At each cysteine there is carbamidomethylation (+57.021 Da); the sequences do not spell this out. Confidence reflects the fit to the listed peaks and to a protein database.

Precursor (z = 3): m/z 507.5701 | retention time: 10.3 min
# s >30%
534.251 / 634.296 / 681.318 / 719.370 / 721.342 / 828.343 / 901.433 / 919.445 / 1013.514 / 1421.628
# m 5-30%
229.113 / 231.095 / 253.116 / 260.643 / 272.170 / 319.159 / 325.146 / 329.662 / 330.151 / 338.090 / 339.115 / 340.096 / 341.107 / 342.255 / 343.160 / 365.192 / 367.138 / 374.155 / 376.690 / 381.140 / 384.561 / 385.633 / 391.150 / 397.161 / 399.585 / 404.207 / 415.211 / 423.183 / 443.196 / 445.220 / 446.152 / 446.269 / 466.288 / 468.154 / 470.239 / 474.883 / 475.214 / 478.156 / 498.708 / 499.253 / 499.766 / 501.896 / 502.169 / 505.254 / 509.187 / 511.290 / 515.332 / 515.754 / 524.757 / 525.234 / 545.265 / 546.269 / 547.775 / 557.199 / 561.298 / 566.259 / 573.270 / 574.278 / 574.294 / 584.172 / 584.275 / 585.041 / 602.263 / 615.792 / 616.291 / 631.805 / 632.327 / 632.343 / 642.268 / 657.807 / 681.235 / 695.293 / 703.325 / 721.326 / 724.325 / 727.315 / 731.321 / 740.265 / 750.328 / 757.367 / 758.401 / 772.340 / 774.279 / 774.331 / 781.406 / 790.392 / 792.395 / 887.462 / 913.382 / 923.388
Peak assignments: 446.269: y4, 561.298: y5 +D, 632.343: y6 +A, 719.370: y7 +S, 790.392: y8 +A, 919.445: y9 +E, 524.757: y10^2 +E, 574.278: y11^2 +V, 1421.628: y13 +CN, 374.155: b3 +VCN, 602.263: b5 +VE, 901.433: y9-H2O, 501.896: parent-NH3^3, 343.160: internal NVE
Best candidate: VCNVEEASADKGNK 99%
Modifications: only the fixed ones | Molecular formula: C60H101N19O25S | Monoisotopic mass: 1519.6937 Da | Error: -3.4 ppm | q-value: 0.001 | Protein match: Ribosome-binding ATPase YchF (ychF, A0A0H3C709) | Observed mass: 1519.688 Da

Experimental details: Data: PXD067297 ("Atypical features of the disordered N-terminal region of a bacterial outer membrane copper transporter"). Sample species: Caulobacter vibrioides NA1000. Sample details: strain: NA1000; medium: PYE. The peptides come from proteins digested with trypsin. Recorded on timsTOF Pro.